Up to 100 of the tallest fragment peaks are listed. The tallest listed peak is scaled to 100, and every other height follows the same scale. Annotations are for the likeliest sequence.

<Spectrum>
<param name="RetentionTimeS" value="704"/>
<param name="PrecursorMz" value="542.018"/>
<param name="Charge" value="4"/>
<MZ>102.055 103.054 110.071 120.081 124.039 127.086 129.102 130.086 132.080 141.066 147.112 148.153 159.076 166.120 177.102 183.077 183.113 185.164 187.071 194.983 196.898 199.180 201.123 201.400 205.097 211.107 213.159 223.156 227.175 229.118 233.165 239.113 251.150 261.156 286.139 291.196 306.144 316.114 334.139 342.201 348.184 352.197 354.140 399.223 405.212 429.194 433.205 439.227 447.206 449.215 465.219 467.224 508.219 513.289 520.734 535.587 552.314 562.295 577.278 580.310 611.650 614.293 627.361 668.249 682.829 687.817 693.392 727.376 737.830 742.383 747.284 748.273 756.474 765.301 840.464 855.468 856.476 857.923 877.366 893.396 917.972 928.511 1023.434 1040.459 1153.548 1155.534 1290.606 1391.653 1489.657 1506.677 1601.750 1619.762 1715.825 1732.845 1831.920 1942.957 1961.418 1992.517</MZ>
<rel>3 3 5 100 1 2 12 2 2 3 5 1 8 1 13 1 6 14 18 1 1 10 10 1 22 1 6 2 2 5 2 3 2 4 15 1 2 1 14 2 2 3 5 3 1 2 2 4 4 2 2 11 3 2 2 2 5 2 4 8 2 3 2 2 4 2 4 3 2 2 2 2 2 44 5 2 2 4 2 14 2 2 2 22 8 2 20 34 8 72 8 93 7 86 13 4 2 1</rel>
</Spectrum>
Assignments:
  147.112 y1
  261.156 y2
  348.184 y3
  508.219 y4
  668.249 y5
  765.301 y6
  893.396 y7
  447.206 y7 2+
  1040.459 y8
  520.734 y8 2+
  1153.548 y9
  577.278 y9 2+
  1290.606 y10
  1391.653 y11
  1506.677 y12
  1619.762 y13
  1732.845 y14
  1831.920 y15
  205.097 b2
  334.139 b3
  433.205 b4
  129.102 y1-H2O
  130.086 y1-NH3
  747.284 y6-H2O
  748.273 y6-NH3
  1023.434 y8-NH3
  687.817 y11-NH3 2+
  1489.657 y12-NH3
  1601.750 y13-H2O
  1715.825 y14-NH3
  857.923 y14-H2O 2+
  1942.957 y16-H2O
  177.102 a2
  306.144 a3
  405.212 a4
  159.076 internal-GE-CO
  185.164 internal-VL-CO
  187.071 internal-GE
  199.180 internal-LI-CO
  201.123 internal-EV-CO
  211.107 internal-EV-H2O
  213.159 internal-VL
  223.156 internal-HL-CO
  227.175 internal-LI
  229.118 internal-EV
  239.113 internal-TH
  251.150 internal-HL
  286.139 internal-GEV
  342.201 internal-EVL
  352.197 internal-THL
  354.140 internal-DTH
  399.223 internal-GEVL
  467.224 internal-IDTH
  102.055 imm E
  110.071 imm H
  120.081 imm F
Peptide call: FGEVLIDTHLFKPC[+57.0215]C[+57.0215]SNK (confidence 0.99)
Modified residues: carbamidomethylation on C14 and carbamidomethylation on C15 | Formula: C96H149N25O28S2 | Monoisotopic mass: 2164.0445 Da | Explained intensity: 89% | Backbone bonds with an ion: 16 of 17 | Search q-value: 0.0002 | Measured neutral mass: 2164.043 Da

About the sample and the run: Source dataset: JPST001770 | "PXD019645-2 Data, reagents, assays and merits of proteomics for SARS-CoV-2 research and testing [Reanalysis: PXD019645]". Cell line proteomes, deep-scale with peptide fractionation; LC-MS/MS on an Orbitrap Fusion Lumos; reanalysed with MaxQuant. Digestion: trypsin. Instrument: Orbitrap Fusion Lumos.